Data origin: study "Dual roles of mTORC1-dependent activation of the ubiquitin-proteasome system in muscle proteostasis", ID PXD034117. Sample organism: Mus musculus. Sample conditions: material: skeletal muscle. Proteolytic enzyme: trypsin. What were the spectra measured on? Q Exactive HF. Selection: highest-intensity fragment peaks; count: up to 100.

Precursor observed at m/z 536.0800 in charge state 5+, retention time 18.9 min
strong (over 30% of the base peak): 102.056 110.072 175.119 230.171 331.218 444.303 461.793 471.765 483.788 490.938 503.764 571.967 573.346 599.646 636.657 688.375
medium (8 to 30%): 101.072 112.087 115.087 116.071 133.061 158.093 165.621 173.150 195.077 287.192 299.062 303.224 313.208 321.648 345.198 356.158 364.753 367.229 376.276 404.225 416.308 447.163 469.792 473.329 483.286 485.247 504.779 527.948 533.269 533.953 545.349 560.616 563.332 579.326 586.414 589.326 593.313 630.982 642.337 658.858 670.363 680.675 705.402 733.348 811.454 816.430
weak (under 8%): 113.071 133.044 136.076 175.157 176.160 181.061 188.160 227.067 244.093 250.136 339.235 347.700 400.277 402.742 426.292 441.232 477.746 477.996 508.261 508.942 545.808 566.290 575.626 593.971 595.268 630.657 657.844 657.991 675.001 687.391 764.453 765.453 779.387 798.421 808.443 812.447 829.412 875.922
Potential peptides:
- [TMT6plex]-TLEDQM[Oxidation]NEHRSK[TMT6plex]AEETQR, high
Chemical formula: C103[13C]8H184N32[15N]2O40S | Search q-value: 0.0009 | Protein match: Myosin-7 (Myh7, Q91Z83) | Position in protein: 1251-1268 | Species: Mus musculus | Measured neutral mass: 2675.364 Da
Fragment ions: y1 +R 175.119, y3 +TQ 404.225, y4 +E 533.269, y6 +AE 733.348, y7^2 +K[TMT6plex] 545.808, y8^2 +S 589.326, y10^3 +HR 490.938, y11^3 +E 533.953, y12^3 +N 571.967, b1 +[TMT6plex]-T 331.218, b2 +L 444.303, b3 +E 573.346, b4 +D 688.375, b5 +Q 816.430, y1-NH3 158.093, y9-NH3^2 658.858, b2-H2O 426.292, b4-H2O 670.363, b5-H2O 798.421, a1 303.224, a2 416.308, a3 545.349, K[TMT6plex]AEE internal 687.391, immonium Q 101.072, immonium E 102.056, immonium H 110.072, immonium R-NH3 112.087, tag ion 230.171